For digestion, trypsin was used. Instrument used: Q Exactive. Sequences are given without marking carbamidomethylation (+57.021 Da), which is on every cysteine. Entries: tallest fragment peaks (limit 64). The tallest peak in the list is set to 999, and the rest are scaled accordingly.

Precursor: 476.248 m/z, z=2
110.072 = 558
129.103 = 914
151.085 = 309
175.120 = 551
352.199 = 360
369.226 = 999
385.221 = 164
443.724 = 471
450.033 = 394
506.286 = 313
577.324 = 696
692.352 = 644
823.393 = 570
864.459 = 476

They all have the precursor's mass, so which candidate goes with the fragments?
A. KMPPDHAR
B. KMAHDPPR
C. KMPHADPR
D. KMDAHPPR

The answer is KMDAHPPR, option D.

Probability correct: 99%
Annotated peaks:
369.226 y3
577.324 y5
692.352 y6
823.393 y7
110.072 immonium H
175.120 y1
352.199 y3-NH3
506.286 y4